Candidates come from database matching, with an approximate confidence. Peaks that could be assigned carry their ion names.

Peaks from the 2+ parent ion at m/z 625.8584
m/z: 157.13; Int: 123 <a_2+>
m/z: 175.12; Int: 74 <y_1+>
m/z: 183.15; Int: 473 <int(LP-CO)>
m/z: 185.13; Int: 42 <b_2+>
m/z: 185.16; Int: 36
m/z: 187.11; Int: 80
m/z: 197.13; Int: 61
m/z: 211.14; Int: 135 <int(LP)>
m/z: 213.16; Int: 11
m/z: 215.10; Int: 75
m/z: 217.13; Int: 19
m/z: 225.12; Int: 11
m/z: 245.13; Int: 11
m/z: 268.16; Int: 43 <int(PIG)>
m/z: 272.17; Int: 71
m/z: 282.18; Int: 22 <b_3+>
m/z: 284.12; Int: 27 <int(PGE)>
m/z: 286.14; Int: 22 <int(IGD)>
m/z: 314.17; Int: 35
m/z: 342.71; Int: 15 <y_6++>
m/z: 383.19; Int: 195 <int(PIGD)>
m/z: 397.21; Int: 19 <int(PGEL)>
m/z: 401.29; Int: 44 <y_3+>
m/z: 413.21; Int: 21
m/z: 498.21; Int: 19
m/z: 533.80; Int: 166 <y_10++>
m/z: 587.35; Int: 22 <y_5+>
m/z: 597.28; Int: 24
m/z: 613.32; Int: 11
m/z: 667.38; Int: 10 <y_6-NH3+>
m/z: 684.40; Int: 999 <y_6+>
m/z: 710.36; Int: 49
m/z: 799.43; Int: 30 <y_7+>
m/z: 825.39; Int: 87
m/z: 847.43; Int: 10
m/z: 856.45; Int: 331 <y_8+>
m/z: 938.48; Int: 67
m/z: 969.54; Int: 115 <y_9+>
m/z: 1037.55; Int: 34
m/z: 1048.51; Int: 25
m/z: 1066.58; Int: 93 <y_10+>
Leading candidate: ALPIGDPGELLR (99%)
Molecular formula: C56H95N15O17; Precursor mass error: -0.6 ppm; Share of listed intensity explained: 80%; Bond coverage: 8 of 11; Protein: Multidrug efflux outer membrane protein OprN (oprN, Q9I0Y7); Location: 277-288; Protein's organism: Pseudomonas aeruginosa; Observed mass: 1249.702 Da; Order not fixed by the main ion series: A1-L2, G8-E9

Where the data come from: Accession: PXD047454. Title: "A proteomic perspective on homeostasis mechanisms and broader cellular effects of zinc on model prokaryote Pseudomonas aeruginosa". Species sampled: Pseudomonas aeruginosa PAO1. Experimental condition: material: cells; medium: M9 minimal medium; time: 16 h (mid-log phase). The peptides result from digestion with trypsin. The instrument used was Q Exactive.